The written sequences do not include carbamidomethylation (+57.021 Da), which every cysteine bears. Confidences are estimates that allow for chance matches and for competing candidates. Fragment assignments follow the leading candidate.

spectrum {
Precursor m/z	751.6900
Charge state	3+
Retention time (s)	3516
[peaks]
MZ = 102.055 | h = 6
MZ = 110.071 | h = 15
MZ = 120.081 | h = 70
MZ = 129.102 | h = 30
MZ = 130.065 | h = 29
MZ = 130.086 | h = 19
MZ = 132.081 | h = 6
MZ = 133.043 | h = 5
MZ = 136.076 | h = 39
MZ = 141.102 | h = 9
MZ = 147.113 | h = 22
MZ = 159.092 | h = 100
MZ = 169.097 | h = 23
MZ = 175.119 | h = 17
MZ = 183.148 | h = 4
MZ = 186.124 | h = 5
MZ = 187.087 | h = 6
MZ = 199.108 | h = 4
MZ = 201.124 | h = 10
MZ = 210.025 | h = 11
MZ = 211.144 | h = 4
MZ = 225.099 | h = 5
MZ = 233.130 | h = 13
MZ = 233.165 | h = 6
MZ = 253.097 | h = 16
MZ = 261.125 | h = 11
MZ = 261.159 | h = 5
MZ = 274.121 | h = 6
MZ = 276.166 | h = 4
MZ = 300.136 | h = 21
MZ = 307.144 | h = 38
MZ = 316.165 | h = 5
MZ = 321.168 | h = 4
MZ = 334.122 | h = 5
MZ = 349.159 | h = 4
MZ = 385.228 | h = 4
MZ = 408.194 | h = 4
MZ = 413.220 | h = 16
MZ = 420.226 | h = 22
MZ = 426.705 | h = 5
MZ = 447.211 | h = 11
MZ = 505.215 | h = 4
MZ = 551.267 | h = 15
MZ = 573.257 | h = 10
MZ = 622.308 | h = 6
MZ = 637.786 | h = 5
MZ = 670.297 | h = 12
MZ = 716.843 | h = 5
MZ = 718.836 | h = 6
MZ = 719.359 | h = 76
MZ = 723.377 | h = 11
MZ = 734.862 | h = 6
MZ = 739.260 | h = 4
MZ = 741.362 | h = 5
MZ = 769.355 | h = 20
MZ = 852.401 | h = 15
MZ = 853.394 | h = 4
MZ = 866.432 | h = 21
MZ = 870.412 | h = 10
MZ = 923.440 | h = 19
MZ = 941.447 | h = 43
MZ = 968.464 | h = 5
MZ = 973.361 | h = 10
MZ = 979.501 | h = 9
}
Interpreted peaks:
y1: 147.113
y2: 307.144
y3: 420.226
y4: 551.267
y5: 622.308
y6: 719.359
y7: 866.432
y8: 979.501
b4: 349.159
b7: 670.297
b8: 769.355
b9: 870.412
b10: 941.447
b12^2: 637.786
y1-H2O: 129.102
y1-NH3: 130.086
b6-H2O: 505.215
b9-H2O: 852.401
b9-H2O^2: 426.705
b10-H2O: 923.440
a4: 321.168
int PA-CO: 141.102
int PA: 169.097
int VT: 201.124
int HS: 225.099
int M[+15.9949]L-CO: 233.130
int LF-CO: 233.165
int M[+15.9949]L: 261.125
int LF: 261.159
int LC: 274.121
int PAM: 300.136
int FPA: 316.165
int WM[+15.9949]: 334.122
int M[+15.9949]LF: 408.194
int PAML: 413.220
immonium H: 110.071
immonium F: 120.081
immonium C(cam): 133.043
immonium W: 159.092
Candidate peptides: {"GGPHSSFVTAWM[+15.9949]LFPAMLCK": "90%"}
Calculated mass: 2252.0581 Da
Precursor error: -4.4 ppm
Share of listed intensity explained: 76%
Protein's organism: Homo sapiens
Residues the ladder does not order: G1-H4, S5-F7, W11-M12

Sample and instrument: Sampled organism(s): Homo sapiens. The sample: material: ejaculated spermatozoa. Fragmentation method: HCD.